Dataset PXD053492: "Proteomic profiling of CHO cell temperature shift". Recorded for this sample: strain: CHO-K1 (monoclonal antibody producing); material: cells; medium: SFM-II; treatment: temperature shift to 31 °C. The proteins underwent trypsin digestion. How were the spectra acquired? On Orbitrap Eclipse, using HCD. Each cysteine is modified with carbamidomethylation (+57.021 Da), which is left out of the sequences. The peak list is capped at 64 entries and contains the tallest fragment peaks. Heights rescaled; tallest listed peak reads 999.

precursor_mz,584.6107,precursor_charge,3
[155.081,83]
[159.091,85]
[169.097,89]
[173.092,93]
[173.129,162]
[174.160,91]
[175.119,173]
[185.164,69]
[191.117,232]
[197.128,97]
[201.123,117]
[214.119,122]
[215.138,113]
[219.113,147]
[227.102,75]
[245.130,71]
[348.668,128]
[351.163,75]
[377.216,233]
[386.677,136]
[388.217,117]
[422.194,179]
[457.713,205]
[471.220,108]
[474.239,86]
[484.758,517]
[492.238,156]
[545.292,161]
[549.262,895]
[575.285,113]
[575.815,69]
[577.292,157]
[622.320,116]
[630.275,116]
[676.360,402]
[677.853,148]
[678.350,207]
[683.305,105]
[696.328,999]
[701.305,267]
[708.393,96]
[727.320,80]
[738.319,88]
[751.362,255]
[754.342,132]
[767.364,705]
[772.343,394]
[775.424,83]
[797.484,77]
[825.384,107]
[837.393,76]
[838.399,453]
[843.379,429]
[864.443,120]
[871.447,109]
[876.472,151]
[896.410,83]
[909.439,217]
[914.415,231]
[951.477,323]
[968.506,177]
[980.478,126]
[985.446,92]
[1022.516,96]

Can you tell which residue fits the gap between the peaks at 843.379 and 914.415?
The gap amounts to 71.036; the matching residue is alanine (A) at residue mass 71.037.

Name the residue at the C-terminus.
R (arginine).

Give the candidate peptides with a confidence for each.
* AAAGETEAAAAAAFGDTTR: 99%

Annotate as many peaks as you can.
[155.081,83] none
[159.091,85] none
[169.097,89] none
[173.092,93] none
[173.129,162] none
[174.160,91] none
[175.119,173] y1
[185.164,69] none
[191.117,232] none
[197.128,97] none
[201.123,117] none
[214.119,122] b3
[215.138,113] none
[219.113,147] none
[227.102,75] none
[245.130,71] none
[348.668,128] y6++
[351.163,75] none
[377.216,233] y3
[386.677,136] none
[388.217,117] none
[422.194,179] none
[457.713,205] none
[471.220,108] none
[474.239,86] none
[484.758,517] none
[492.238,156] y4
[545.292,161] none
[549.262,895] y5
[575.285,113] none
[575.815,69] none
[577.292,157] none
[622.320,116] none
[630.275,116] b7
[676.360,402] none
[677.853,148] none
[678.350,207] none
[683.305,105] b8-H2O
[696.328,999] y6
[701.305,267] b8
[708.393,96] none
[727.320,80] none
[738.319,88] none
[751.362,255] none
[754.342,132] b9-H2O
[767.364,705] y7
[772.343,394] b9
[775.424,83] none
[797.484,77] none
[825.384,107] none
[837.393,76] none
[838.399,453] y8
[843.379,429] b10
[864.443,120] none
[871.447,109] none
[876.472,151] none
[896.410,83] b11-H2O
[909.439,217] y9
[914.415,231] b11
[951.477,323] none
[968.506,177] none
[980.478,126] y10
[985.446,92] b12
[1022.516,96] none
Looks chimeric with: FASLEFSPGSK, charge 2, m/z 585.29; its peaks: 219.113 [b2], 388.217 [y4], 622.320 [y6], 751.362 [y7], 864.443 [y8], 951.477 [y9], 1022.516 [y10]